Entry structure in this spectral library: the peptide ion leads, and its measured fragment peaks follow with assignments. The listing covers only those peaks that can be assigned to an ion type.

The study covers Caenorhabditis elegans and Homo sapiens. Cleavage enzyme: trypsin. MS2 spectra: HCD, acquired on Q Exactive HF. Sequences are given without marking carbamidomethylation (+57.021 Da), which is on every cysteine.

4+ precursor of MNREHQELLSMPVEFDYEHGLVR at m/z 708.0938
197.1287,23 int. PV
201.1234,11 int. LS
229.1185,5 int. VE
243.1329,4 int. EL
258.1086,5 int. QE
274.1877,4 y2
291.1805,11 y5^2
326.1712,24 int. PVE
334.6510,6 b5^2
371.1933,4 int. QEL
398.6794,42 b6^2
437.2323,7 y7^2
444.2934,25 y4
454.1993,4 b7-18^2
454.6886,7 b7-17^2
463.2011,100 b7^2
487.5775,5 y12^3
510.7381,5 b8-18^2
511.2325,9 b8-17^2
519.7435,61 b8^2
531.2347,6 b4
568.2809,9 y9^2
576.2852,17 b9^2
581.3525,27 y5
588.2673,9 int. PVEFD
610.7958,42 b10-18^2
619.8009,20 b10^2
623.7968,7 y10-18^2
624.2995,7 y10-18^2 iso1
632.8037,13 y10^2
640.2979,6 a5
668.2955,27 b5
676.3138,6 b11-18^2
676.8146,7 b11-17^2
682.3375,8 y11^2
685.3218,5 b11^2
710.3954,15 y6
721.8558,4 y12-18^2
722.3580,4 y12-18^2 iso1
730.8634,33 y12^2
873.4595,24 y7
925.3936,9 b7
988.4863,25 y8
1038.4717,5 b8
1135.5532,29 y9
1264.5935,26 y10
1341.6364,6 a11
1363.6602,7 y11
1369.6262,5 b11
1370.6217,5 b11 iso1
1460.7220,17 y12
Conf.: 99%